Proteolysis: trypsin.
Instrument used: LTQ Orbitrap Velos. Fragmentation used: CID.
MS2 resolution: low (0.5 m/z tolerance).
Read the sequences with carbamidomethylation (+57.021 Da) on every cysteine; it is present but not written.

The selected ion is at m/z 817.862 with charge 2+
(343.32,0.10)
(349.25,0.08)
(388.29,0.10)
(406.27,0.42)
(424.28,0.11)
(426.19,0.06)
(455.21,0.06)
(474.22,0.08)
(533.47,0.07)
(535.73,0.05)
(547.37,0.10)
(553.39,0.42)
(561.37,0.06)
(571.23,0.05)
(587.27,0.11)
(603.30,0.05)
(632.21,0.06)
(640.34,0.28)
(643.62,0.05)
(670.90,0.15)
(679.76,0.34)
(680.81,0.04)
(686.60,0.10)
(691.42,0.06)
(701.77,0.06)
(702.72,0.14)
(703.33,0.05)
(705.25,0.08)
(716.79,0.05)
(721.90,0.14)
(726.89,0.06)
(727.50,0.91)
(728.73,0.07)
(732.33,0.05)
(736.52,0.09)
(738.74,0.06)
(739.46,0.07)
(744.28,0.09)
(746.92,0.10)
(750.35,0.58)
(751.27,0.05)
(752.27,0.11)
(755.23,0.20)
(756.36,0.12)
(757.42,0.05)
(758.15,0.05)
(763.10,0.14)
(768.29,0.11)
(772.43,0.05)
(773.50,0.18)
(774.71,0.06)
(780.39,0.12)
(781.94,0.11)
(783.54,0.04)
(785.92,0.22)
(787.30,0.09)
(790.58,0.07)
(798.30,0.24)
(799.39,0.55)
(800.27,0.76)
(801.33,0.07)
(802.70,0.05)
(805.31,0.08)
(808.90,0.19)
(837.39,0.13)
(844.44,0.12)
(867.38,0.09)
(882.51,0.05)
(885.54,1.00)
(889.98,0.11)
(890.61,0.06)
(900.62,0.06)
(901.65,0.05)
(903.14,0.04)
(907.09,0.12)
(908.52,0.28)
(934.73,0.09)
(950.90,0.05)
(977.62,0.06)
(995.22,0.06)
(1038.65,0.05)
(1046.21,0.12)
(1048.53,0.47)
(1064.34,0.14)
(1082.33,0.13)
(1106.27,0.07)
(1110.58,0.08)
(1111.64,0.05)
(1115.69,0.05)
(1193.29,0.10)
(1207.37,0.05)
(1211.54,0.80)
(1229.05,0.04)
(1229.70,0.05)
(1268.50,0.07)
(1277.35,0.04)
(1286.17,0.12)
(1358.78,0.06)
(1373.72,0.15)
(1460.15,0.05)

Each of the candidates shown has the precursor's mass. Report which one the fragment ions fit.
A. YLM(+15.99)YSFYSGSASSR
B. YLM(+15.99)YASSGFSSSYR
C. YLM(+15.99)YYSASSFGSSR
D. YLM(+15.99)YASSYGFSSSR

C; YLM(+15.99)YYSASSFGSSR. Totals of matched b and y ions: 11 for A, 10 for B, 23 for C and 15 for D.

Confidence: very strong
Fragment annotation: 349.25 y3 | 388.29 y4-H2O | 406.27 y4 | 424.28 b3 | 553.39 y5 | 587.27 b4 | 640.34 y6 | 679.76 y12^2 | 727.50 y7 | 732.33 b5-H2O | 736.52 y13^2 | 750.35 b5 | 751.27 b5 13C | 780.39 y8-H2O | 798.30 y8 | 808.90 prec-H2O^2 | 837.39 b6 | 867.38 y9-H2O | 885.54 y9 | 908.52 b7 | 1048.53 y10 | 1082.33 b9 | 1211.54 y11 | 1229.70 b10 | 1268.50 b11-H2O | 1373.72 b12